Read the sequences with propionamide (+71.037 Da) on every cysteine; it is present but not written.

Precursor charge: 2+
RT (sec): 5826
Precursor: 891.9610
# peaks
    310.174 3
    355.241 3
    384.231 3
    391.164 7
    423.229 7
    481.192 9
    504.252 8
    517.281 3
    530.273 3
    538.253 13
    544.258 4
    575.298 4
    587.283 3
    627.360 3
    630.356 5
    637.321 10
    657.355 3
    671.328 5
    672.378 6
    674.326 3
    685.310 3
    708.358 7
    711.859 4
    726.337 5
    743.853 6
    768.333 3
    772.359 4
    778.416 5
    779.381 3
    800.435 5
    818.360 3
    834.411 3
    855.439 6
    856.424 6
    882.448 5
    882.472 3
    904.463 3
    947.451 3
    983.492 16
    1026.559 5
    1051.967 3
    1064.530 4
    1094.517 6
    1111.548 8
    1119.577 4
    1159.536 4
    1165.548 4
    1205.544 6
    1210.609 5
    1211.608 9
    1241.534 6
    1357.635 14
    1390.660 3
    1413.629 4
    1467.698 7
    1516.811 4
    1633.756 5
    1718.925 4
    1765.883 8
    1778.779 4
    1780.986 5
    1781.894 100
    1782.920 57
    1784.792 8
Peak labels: 423.229 is y3 +FEK, 538.253 is y4 +D, 637.321 is y5 +V, 708.358 is y6 +A, 855.439 is y7 +F, 983.492 is y8 +Q, 1111.548 is y9 +Q, 1210.609 is y10 +V, 1357.635 is y11 +M[+15.9949], 856.424 is y14^2+ +LLQ, 672.378 is b6, 800.435 is b7 +Q, 1094.517 is y9-17, 1467.698 is y12-18, 1782.920 is precursor
Peptide call: ALLQM[+15.9949]VQQFAVDFEK
Posterior probability: 0.99
Elemental formula: C81H127N19O24S
Monoisotopic mass: 1781.9022 Da
Cleavages seen: 10 of 14
Order taken from the database: L2-Q4, F13-K15

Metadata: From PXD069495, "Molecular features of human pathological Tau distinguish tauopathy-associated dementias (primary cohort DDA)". The sample was obtained from Homo sapiens. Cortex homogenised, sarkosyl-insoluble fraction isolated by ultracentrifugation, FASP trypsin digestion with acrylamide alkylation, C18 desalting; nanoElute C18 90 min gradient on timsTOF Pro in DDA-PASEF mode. Conditions of this sample: material: cerebral cortex; clinical group: chronic traumatic encephalopathy; extract: sarkosyl-insoluble fraction. Digestion: trypsin. The instrument in this experiment was timsTOF Pro.